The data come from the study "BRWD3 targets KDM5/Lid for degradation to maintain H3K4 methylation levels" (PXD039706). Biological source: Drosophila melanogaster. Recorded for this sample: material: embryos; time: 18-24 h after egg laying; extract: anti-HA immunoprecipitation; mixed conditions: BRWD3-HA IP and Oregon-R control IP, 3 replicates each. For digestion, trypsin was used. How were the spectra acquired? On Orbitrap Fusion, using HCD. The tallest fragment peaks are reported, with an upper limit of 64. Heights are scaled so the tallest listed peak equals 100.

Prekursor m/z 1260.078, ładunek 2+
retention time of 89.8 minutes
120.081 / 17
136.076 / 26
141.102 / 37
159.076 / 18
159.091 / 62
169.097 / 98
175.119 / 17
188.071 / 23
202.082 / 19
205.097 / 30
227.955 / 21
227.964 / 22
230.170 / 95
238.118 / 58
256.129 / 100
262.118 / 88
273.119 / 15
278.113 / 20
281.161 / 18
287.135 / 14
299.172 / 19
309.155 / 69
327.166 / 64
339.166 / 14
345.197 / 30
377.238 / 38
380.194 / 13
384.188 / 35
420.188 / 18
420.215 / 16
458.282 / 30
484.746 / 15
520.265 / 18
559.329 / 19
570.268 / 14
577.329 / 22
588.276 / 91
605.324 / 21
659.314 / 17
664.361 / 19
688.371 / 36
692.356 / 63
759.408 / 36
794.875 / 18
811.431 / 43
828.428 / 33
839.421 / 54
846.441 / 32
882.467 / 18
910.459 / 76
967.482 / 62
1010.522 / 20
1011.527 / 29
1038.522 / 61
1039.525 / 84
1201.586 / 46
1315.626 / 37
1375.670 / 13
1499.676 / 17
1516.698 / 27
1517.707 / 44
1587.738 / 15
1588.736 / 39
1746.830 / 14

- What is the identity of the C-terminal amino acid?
  It is tryptophan (W).

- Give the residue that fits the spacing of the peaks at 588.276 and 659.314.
  The gap amounts to 71.038; the matching residue is alanine (A) at residue mass 71.037.

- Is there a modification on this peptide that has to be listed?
  Yes: a TMT 6/10/11-plex tag on the N-terminus.

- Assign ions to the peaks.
  y1 +W 205.097, y2 +G 262.118, y4 +SA 420.188, y6 +PA 588.276, y7 +A 659.314, b1 +(+229.16)-F 377.238, b4 +GGN 605.324, b5 +S 692.356, b6 +F 839.421, b7 +A 910.459, b8 +G 967.482, b9 +A 1038.522, b10 +Y 1201.586, b11 +N 1315.626, b13 +SN 1516.698, b14 +A 1587.738, y6-H2O 570.268, b13-NH3 1499.676, a4 577.329, a5 664.361, a6 811.431, a7 882.467, a9 1010.522, int. SAP-H2O 238.118, int. SAP 256.129, int. SNA 273.119, int. ASAG 287.135, int. SAPA 327.166, int. PASAG 384.188, imm. F 120.081, imm. Y 136.076, imm. W 159.091, whole tag 230.170, b13 13C 1517.707

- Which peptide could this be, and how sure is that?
  - (+229.16)-FGGNSFAGAYNSNAWSAPASAGW, 99%